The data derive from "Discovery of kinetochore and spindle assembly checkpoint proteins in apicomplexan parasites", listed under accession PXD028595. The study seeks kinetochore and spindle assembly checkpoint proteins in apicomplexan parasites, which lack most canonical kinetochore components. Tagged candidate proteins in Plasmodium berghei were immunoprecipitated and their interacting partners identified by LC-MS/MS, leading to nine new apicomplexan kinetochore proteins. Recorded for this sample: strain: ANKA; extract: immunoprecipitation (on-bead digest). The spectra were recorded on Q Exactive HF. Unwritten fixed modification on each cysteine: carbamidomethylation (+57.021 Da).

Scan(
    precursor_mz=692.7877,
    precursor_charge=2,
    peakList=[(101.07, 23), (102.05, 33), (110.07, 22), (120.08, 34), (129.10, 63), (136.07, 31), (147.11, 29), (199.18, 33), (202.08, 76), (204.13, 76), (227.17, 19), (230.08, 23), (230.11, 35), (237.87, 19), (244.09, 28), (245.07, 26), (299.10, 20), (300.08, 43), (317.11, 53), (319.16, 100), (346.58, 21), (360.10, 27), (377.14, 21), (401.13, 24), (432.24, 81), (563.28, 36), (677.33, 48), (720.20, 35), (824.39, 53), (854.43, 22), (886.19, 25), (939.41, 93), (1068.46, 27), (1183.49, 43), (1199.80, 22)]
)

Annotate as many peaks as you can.
147.11: y1 +K, 204.13: y2 +G, 319.16: y3 +N[+0.9840], 432.24: y4 +I, 563.28: y5 +M, 677.33: y6 +N, 824.39: y7 +F, 939.41: y8 +D, 1068.46: y9 +E, 1183.49: y10 +D, 202.08: b2 +SN, 317.11: b3 +D, 129.10: y1-H2O, 299.10: b3-H2O, 300.08: b3-NH3, 230.08: int ND, 245.07: int DE, 360.10: int DED, 377.14: int DFN, 102.05: immonium E, 120.08: immonium F

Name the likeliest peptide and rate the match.
SNDEDFNMIN[+0.9840]GK
Estimated confidence: 99%

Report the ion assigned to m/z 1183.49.
m/z 1183.49 is identified as y10, representing the last 10 residues (DEDFNMINGK), charge 1+.

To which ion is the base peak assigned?
The signal at m/z 319.16 corresponds to y3, namely the last 3 residues (NGK), charge 1+.

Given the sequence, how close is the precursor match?
Theoretical m/z = 692.7879, thus error = -0.3 ppm.